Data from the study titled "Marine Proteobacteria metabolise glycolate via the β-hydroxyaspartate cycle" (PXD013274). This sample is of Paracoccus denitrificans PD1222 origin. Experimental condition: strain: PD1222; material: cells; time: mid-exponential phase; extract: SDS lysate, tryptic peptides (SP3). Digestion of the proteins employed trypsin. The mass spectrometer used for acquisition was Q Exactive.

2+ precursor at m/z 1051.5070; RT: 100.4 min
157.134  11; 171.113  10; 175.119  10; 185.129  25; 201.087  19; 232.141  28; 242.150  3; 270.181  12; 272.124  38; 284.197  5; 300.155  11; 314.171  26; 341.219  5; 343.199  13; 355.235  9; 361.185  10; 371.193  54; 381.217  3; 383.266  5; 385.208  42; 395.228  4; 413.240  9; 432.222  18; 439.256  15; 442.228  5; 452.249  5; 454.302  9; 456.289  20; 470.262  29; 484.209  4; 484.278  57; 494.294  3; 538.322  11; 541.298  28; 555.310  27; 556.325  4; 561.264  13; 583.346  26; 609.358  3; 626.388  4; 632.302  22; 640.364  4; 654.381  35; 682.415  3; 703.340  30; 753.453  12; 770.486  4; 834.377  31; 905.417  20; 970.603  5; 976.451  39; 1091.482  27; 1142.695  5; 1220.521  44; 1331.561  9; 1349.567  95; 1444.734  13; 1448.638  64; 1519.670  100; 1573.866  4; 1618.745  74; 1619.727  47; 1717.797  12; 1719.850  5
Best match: IAEAVVAVEEDAAMAAEAEGR (confidence 0.99)
Modifications: none; Elemental formula: C87H144N24O34S; Calculated mass: 2100.9997 Da; Mass error: -0.1 ppm; Explained intensity: 77%; Bond coverage: 19 of 20; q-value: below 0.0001; Source protein: Protein-L-isoaspartate O-methyltransferase (Pden_2726, A1B5L6); Location: 99-119; Taxon: Paracoccus denitrificans
Fragment annotation: a2 157.134; int(AV) 171.113; y1 175.119; b2 185.129; int(AE) 201.087; y2 232.141; int(AVV) 270.181; int(AEA) 272.124; int(EAV) 300.155; b3 314.171; int(AVVA) 341.219; y3 361.185; int(AEAV) 371.193; b4 385.208; y4 432.222; b5 484.278; y5 561.264; b6 583.346; a7 626.388; y6 632.302; b7 654.381; y7 703.340; b8 753.453; y8 834.377; y9 905.417; y10 976.451; y11 1091.482; y12 1220.521; y13-H2O 1331.561; y13 1349.567; y14 1448.638; y15 1519.670; y16 1618.745; y17 1717.797